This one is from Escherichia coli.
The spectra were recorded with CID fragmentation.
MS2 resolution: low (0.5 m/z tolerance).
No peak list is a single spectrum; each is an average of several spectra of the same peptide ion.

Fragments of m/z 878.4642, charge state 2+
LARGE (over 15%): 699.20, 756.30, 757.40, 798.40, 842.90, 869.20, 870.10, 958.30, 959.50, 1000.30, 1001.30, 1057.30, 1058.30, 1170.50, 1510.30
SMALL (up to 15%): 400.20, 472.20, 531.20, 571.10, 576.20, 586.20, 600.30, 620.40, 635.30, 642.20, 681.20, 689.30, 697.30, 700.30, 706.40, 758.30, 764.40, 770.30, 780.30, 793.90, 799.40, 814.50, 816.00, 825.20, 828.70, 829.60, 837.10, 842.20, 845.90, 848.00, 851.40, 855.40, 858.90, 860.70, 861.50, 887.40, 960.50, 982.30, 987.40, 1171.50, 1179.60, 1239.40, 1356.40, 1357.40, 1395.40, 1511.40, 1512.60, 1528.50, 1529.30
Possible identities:
#1 VKGDWLVAMPQGLDAR - 99%
Modifications: none
Chemical formula: C78H126N22O22S
Explained intensity: 61%
Ion assignments: 400.20 is b4; 531.20 is y5; 586.20 is b5; 642.20 is y6-NH3; 681.20 is b6-H2O; 699.20 is b6; 700.30 is b6 isotope; 756.30 is y7; 757.40 is y7 isotope; 770.30 is a7; 780.30 is b7-H2O; 798.40 is b7; 799.40 is b7 isotope; 828.70 is y15^2+; 851.40 is b8-H2O; 887.40 is y8; 958.30 is y9; 982.30 is b9-H2O; 1000.30 is b9; 1001.30 is b9 isotope; 1057.30 is y10; 1058.30 is y10 isotope; 1170.50 is y11; 1171.50 is y11 isotope; 1356.40 is y12; 1357.40 is y12 isotope; 1395.40 is b13; 1528.50 is y14; 1529.30 is y14 isotope